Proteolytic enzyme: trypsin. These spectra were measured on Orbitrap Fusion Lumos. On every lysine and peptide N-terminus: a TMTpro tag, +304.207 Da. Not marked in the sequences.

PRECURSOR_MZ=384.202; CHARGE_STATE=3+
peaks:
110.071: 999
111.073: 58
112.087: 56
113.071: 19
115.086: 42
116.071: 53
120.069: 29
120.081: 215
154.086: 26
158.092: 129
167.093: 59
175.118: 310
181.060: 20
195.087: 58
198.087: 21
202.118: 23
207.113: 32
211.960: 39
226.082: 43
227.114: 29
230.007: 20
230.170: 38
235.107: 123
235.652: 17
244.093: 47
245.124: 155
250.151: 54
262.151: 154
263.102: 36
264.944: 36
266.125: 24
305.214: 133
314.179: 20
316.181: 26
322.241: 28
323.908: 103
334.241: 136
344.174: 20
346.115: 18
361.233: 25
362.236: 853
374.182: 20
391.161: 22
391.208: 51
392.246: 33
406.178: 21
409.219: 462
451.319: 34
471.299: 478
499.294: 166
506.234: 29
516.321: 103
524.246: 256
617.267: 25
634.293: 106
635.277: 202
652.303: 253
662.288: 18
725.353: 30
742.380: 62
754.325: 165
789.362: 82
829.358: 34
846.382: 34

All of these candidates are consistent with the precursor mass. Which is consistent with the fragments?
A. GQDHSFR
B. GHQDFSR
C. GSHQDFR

Answer: B (GHQDFSR). Looking at matched b and y ions, we get 5 for A, 11 for B and 3 for C.

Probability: 99%
Fragment ions:
Imm-H	110.071
Imm-H isotope	111.073
Imm-R-NH3	112.087
Imm-F	120.081
y1-NH3	158.092
y1	175.118
int FS-CO	207.113
int FS	235.107
int QD	244.093
y2-NH3	245.124
b2²⁺	250.151
y2	262.151
int DF	263.102
int HQ	266.125
tag ion	305.214
b3²⁺	314.179
a1	334.241
b1	362.236
int QDF	391.161
y3-H2O	391.208
y3	409.219
a2	471.299
b2	499.294
y4-H2O	506.234
y4	524.246
y5-H2O	634.293
y5-NH3	635.277
y5	652.303
b4-NH3	725.353
b4	742.380
y6	789.362